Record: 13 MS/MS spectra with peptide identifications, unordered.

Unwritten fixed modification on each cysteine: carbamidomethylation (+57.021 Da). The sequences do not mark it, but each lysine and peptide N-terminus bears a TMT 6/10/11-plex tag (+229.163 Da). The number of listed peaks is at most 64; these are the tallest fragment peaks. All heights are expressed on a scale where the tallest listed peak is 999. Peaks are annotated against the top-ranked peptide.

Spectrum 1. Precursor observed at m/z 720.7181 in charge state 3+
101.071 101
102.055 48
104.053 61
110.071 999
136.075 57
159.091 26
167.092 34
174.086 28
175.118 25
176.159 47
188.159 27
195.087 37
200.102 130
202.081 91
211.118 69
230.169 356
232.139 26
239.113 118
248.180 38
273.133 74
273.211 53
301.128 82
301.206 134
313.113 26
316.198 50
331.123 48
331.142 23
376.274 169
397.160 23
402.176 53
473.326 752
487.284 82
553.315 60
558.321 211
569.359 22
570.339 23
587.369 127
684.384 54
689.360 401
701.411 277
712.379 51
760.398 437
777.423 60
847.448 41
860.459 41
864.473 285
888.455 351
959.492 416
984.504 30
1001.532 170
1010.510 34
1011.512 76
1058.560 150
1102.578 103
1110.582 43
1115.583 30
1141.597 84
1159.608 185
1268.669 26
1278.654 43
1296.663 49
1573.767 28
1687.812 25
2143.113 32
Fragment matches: y1+ 376.274; y2+ 473.326; y3+ 587.369; y4+ 701.411; y5+ 864.473; y6+ 1001.532; y7+ 1102.578; b1+ 301.206; b2+ 487.284; b3+ 558.321; b4+ 689.360; b5+ 760.398; b6+ 888.455; b7+ 959.492; b8+ 1058.560; b9+ 1159.608; b10+ 1296.663; b12+ 1573.767; b13+ 1687.812; y3-H2O+ 569.359; y3-NH3+ 570.339; y4-NH3+ 684.384; y5-NH3+ 847.448; y6-NH3+ 984.504; b9-H2O+ 1141.597; b10-H2O+ 1278.654; a1+ 273.211; a6+ 860.459; a10+ 1268.669; internal AQ 200.102; internal TH-CO 211.118; internal TH 239.113; internal HY-CO 273.133; internal HY 301.128; internal MAQ 331.142; internal THY 402.176; immonium Q 101.071; immonium M 104.053; immonium H 110.071; immonium Y 136.075; immonium W 159.091; cleaved tag 230.169
Call: AWAMAQAVTHYNNPK
Match confidence: 0.99
Alternatives: none

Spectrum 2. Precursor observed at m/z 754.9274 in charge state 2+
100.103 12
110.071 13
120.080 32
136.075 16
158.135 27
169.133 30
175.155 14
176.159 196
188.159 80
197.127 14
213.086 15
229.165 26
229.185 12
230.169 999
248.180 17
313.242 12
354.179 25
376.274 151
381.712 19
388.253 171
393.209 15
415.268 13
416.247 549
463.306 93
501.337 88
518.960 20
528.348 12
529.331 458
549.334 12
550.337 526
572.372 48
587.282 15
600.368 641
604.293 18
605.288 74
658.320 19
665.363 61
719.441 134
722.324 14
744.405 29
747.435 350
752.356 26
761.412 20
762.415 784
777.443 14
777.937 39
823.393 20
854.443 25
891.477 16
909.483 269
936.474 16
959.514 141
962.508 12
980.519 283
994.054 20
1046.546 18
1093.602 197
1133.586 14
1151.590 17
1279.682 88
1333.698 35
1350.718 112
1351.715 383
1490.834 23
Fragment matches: y1+ 376.274; y2+ 463.306; y3+ 550.337; y4+ 665.363; y5+ 762.415; y5++ 381.712; y6+ 909.483; y7+ 980.519; y8+ 1093.602; b1+ 416.247; b2+ 529.331; b3+ 600.368; b4+ 747.435; b6+ 959.514; b7+ 1046.546; b8+ 1133.586; y5-H2O+ 744.405; y6-H2O+ 891.477; y7-H2O+ 962.508; a1+ 388.253; a2+ 501.337; a3+ 572.372; a4+ 719.441; internal PD 213.086; immonium F 120.080; cleaved tag 230.169
Call: WLAFPDSSK
Match confidence: 0.99
Alternatives: none

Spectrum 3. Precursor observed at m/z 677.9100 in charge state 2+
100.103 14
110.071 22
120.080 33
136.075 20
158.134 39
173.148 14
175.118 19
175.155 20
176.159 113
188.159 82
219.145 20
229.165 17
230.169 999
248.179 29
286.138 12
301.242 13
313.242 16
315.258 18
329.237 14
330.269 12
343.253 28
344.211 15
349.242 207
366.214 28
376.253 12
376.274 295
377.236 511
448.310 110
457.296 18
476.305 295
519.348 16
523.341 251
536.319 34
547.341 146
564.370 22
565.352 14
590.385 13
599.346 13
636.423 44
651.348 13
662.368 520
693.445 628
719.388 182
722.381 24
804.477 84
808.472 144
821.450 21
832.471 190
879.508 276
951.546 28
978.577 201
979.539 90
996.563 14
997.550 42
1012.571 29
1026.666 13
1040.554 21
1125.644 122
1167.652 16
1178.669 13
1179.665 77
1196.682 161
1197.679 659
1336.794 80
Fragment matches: y1+ 376.274; y2+ 523.341; y3+ 636.423; y4+ 693.445; y5+ 808.472; y6+ 879.508; y7+ 978.577; b1+ 377.236; b2+ 476.305; b3+ 547.341; b4+ 662.368; b5+ 719.388; b6+ 832.471; b7+ 979.539; a1+ 349.242; a2+ 448.310; a3+ 519.348; a6+ 804.477; a7+ 951.546; internal VAD 286.138; immonium F 120.080; cleaved tag 230.169
Call: FVADGLFK
Match confidence: 0.99
Alternatives: none

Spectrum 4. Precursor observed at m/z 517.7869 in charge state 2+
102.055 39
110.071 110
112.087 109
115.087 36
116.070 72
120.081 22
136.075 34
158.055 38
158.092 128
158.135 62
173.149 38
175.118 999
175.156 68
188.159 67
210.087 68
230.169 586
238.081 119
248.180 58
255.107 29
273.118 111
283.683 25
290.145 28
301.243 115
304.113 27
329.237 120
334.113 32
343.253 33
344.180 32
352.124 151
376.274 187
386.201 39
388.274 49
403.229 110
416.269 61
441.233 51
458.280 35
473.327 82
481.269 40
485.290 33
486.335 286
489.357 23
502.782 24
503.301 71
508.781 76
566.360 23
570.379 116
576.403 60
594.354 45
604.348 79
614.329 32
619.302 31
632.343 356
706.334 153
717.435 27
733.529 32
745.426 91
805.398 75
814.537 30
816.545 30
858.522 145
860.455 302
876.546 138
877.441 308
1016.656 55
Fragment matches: y1+ 175.118; y2+ 290.145; y3+ 403.229; y5+ 619.302; y6+ 706.334; b1+ 329.237; b2+ 416.269; b3+ 503.301; b4+ 632.343; b5+ 745.426; b6+ 860.455; y1-NH3+ 158.092; y2-NH3+ 273.118; y3-NH3+ 386.201; b3-H2O+ 485.290; b4-H2O+ 614.329; a1+ 301.243; a2+ 388.274; a4+ 604.348; a5+ 717.435; p-H2O++ 508.781; internal SSE 304.113; immonium E 102.055; immonium R-NH3 112.087; cleaved tag 230.169
Call: VSSELDR
Match confidence: 0.99
Alternatives: none

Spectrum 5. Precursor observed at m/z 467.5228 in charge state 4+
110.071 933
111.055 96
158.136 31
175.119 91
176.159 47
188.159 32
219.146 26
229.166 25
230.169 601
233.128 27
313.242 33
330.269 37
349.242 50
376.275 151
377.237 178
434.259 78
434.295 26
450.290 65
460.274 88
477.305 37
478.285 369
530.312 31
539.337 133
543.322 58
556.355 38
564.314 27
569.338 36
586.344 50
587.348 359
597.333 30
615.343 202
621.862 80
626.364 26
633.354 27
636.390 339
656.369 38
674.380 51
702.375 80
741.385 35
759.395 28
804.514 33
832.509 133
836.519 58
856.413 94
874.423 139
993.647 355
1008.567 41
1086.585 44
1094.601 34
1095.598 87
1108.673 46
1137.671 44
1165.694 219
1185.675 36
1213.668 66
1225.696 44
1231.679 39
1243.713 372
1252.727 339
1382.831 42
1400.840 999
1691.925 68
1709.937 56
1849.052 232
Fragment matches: y1+ 376.275; y2+ 539.337; y3+ 636.390; y4+ 993.647; y5+ 1108.673; y6+ 1165.694; y7+ 1252.727; b1+ 377.237; b2+ 478.285; b3+ 615.343; b4+ 702.375; b5+ 759.395; b6+ 874.423; b7+ 1231.679; b2-H2O+ 460.274; b3-H2O+ 597.333; b5-H2O+ 741.385; b6-H2O+ 856.413; b7-H2O+ 1213.668; a1+ 349.242; a2+ 450.290; a3+ 587.348; a4+ 674.380; internal GDK 530.312; immonium H 110.071; cleaved tag 230.169
Call: FTHSGDKPYK
Match confidence: 0.99
Alternatives: none

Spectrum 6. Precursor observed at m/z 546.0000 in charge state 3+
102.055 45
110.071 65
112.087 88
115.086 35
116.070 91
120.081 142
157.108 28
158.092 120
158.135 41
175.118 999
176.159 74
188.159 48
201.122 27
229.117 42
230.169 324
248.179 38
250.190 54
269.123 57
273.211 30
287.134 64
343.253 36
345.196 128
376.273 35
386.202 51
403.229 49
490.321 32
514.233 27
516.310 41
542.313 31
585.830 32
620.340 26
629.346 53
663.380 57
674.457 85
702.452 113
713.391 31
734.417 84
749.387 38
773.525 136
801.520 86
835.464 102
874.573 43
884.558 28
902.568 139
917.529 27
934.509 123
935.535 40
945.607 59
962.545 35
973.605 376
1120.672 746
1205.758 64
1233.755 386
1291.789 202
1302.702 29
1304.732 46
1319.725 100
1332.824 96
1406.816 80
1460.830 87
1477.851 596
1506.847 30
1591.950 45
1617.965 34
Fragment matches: y1+ 175.118; y3+ 403.229; y4+ 516.310; y5+ 663.380; y6+ 734.417; y7+ 835.464; y9+ 1291.789; b1+ 345.196; b2+ 702.452; b3+ 801.520; b4+ 902.568; b5+ 973.605; b6+ 1120.672; b7+ 1233.755; b8+ 1332.824; y1-H2O+ 157.108; y1-NH3+ 158.092; y2-NH3+ 287.134; y3-NH3+ 386.202; b4-H2O+ 884.558; a2+ 674.457; a3+ 773.525; a4+ 874.573; a5+ 945.607; a7+ 1205.758; internal VT 201.122; internal VE 229.117; immonium E 102.055; immonium R-NH3 112.087; immonium F 120.081; cleaved tag 230.169
Call: DKVTAFIVER
Match confidence: 0.99
Alternatives: none

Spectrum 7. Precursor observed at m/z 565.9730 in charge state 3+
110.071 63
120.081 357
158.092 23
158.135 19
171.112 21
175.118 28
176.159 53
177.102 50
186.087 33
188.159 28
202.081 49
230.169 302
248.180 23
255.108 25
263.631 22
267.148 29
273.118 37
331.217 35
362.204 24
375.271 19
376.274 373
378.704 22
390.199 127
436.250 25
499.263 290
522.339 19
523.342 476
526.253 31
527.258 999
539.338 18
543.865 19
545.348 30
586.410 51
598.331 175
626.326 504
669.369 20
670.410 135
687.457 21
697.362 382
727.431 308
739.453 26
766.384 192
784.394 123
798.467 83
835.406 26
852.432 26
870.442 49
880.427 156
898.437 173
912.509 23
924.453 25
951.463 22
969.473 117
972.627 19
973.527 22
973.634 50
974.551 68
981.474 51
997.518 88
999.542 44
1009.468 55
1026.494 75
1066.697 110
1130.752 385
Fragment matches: y1+ 376.274; y2+ 523.342; y3+ 670.410; y4+ 727.431; y5+ 798.467; y6+ 912.509; y7+ 999.542; b1+ 390.199; b2+ 527.258; b3+ 626.326; b4+ 697.362; b5+ 784.394; b6+ 898.437; b7+ 969.473; b8+ 1026.494; b5-H2O+ 766.384; b6-H2O+ 880.427; b7-H2O+ 951.463; b8-NH3+ 1009.468; a1+ 362.204; a2+ 499.263; a3+ 598.331; a4+ 669.369; a6+ 870.442; internal NA-CO 158.092; internal VA 171.112; internal NA 186.087; internal SN 202.081; internal ASN-H2O 255.108; internal ASN 273.118; immonium H 110.071; immonium F 120.081; cleaved tag 230.169
Call: CHVASNAGFFK
Match confidence: 0.99
Alternatives: none

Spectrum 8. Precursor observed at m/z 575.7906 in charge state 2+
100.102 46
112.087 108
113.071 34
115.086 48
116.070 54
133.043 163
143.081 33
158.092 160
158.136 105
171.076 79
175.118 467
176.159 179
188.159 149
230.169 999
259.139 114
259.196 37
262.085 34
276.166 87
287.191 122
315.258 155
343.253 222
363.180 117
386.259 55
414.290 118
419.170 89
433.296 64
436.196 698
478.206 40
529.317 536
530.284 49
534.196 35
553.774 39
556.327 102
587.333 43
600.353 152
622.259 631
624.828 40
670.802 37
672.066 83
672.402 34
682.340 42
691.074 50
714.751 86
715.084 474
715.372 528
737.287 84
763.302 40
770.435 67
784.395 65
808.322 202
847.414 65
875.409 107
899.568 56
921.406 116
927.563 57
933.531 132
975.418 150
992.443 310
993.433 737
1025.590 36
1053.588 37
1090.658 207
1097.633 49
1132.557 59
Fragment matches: y1+ 175.118; y2+ 276.166; y3+ 436.196; y5+ 622.259; y6+ 737.287; y7+ 808.322; b1+ 343.253; b2+ 414.290; b3+ 529.317; b4+ 600.353; b6+ 875.409; y1-NH3+ 158.092; y2-NH3+ 259.139; y3-NH3+ 419.170; y4-NH3+ 534.196; a1+ 315.258; a6+ 847.414; internal CT 262.085; immonium R-NH3 112.087; immonium C(cam) 133.043; cleaved tag 230.169
Call: LADADCTR
Match confidence: 0.99
Alternatives: none

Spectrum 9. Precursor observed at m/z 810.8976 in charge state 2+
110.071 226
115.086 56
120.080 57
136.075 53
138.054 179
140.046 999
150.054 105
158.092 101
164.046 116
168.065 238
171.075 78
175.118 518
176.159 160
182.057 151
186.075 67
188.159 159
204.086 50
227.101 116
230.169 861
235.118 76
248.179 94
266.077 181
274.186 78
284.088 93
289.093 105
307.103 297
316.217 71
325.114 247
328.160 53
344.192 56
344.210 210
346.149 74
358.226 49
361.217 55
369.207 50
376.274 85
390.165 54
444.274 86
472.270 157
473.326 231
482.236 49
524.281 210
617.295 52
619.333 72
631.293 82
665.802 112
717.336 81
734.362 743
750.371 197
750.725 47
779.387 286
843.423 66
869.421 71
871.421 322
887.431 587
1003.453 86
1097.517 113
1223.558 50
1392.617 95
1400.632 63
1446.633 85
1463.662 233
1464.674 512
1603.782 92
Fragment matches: y1+ 175.118; y2+ 274.186; y3+ 361.217; y4+ 524.281; y6+ 750.371; y7+ 887.431; b1+ 344.210; b2+ 472.270; b3+ 619.333; b4+ 734.362; b5+ 871.421; b7+ 1097.517; y1-NH3+ 158.092; y3-NH3+ 344.192; y7-H2O+ 869.421; b4-NH3+ 717.336; b9-NH3++ 665.802; a1+ 316.217; a2+ 444.274; a5+ 843.423; internal PEY 390.165; immonium H 110.071; immonium F 120.080; immonium Y 136.075; cleaved tag 230.169
Call: NQFDHPEYSVR
Match confidence: 0.99
Alternatives: none

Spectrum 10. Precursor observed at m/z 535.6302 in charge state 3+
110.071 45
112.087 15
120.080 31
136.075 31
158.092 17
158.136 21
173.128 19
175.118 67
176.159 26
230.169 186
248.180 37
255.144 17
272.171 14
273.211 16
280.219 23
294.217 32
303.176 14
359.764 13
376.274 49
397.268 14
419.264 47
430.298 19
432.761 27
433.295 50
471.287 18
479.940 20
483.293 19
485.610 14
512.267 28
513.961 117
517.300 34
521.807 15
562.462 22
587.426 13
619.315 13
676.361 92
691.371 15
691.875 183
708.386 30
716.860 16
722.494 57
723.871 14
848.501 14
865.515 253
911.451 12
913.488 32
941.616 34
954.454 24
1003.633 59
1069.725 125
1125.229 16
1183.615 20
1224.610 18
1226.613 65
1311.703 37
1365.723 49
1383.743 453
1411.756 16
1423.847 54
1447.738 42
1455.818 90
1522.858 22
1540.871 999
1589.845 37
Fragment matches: y1+ 376.274; y2+ 433.295; b1+ 587.426; b1++ 294.217; b3+ 865.515; y4-CH4SO+ 676.361; y6-CH4SO+ 954.454; a2+ 722.494; immonium Y 136.075; cleaved tag 230.169
Call: KYDM[Oxidation]CGK
Match confidence: 0.90
Alternatives: none

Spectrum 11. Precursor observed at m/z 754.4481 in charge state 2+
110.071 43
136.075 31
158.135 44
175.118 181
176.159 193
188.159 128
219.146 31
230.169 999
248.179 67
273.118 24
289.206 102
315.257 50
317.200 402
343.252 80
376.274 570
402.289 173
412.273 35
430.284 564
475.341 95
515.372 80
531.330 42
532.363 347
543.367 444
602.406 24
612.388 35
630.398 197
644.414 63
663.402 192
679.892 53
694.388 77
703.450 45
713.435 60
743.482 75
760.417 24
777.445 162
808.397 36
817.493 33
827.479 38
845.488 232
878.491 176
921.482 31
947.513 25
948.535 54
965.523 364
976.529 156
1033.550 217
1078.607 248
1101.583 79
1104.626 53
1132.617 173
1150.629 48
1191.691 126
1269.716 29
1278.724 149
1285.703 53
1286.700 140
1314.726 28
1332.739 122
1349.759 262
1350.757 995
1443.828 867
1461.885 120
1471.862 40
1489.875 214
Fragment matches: y1+ 376.274; y2+ 475.341; y3+ 532.363; y4+ 663.402; y5+ 777.445; y6+ 878.491; y7+ 965.523; y8+ 1078.607; y9+ 1191.691; b1+ 317.200; b2+ 430.284; b3+ 543.367; b4+ 630.398; b6+ 845.488; b7+ 976.529; b8+ 1033.550; b9+ 1132.617; y5-NH3+ 760.417; y7-H2O+ 947.513; b2-H2O+ 412.273; b4-H2O+ 612.388; b5-H2O+ 713.435; b6-H2O+ 827.479; a1+ 289.206; a2+ 402.289; a3+ 515.372; a4+ 602.406; a6+ 817.493; a7+ 948.535; a9+ 1104.626; cleaved tag 230.169
Call: SLLSTNMGVK
Match confidence: 0.99
Alternatives: none

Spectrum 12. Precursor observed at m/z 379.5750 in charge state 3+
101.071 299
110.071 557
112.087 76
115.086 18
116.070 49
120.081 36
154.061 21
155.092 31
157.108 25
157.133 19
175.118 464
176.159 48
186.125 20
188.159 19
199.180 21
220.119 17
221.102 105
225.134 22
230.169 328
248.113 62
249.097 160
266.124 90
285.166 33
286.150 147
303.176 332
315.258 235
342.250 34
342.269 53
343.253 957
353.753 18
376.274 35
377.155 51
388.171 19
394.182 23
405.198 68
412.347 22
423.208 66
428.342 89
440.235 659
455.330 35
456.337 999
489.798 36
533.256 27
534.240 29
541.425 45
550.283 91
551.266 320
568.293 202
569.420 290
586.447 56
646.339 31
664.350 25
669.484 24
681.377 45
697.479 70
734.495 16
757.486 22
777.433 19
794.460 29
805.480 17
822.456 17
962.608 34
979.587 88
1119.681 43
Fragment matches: y1+ 175.118; y2+ 303.176; y3+ 440.235; y4+ 568.293; y5+ 681.377; y6+ 794.460; b1+ 343.253; b2+ 456.337; b3+ 569.420; b4+ 697.479; y1-H2O+ 157.108; y2-H2O+ 285.166; y2-NH3+ 286.150; y3-NH3+ 423.208; y4-H2O+ 550.283; y4-NH3+ 551.266; y5-NH3+ 664.350; y6-NH3+ 777.433; a1+ 315.258; a2+ 428.342; a3+ 541.425; a4+ 669.484; internal QH 266.124; internal QHQ 394.182; immonium Q 101.071; immonium H 110.071; immonium R-NH3 112.087; cleaved tag 230.169
Call: ILLQHQR
Match confidence: 0.99
Alternatives: none

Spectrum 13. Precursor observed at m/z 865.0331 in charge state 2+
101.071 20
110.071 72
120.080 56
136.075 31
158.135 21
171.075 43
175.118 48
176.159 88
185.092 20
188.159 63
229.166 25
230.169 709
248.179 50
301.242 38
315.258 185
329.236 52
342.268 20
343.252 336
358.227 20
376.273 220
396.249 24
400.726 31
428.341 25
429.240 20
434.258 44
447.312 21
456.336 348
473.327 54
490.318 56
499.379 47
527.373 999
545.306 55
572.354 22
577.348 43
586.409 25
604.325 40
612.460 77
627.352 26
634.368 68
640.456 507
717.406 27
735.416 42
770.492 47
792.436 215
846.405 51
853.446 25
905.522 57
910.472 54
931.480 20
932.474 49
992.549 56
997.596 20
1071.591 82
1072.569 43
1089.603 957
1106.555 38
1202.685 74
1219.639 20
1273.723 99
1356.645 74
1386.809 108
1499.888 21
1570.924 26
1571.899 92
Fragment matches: y1+ 376.273; y2+ 490.318; y3+ 577.348; y4+ 634.368; y5+ 735.416; y6+ 792.436; y7+ 905.522; y8+ 992.549; y9+ 1089.603; y9++ 545.306; y10+ 1202.685; y11+ 1273.723; y12+ 1386.809; b1+ 343.252; b2+ 456.336; b3+ 527.373; b4+ 640.456; y5-H2O+ 717.406; y9-H2O+ 1071.591; y9-NH3+ 1072.569; a1+ 315.258; a2+ 428.341; a3+ 499.379; a4+ 612.460; internal PS 185.092; cleaved tag 230.169
Call: ILAIPSIGTGSNK
Match confidence: 0.99
Alternatives: none

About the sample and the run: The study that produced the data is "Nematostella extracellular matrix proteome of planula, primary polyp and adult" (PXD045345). Sample: Nematostella vectensis. Digestion protease: trypsin. Measured on Q Exactive.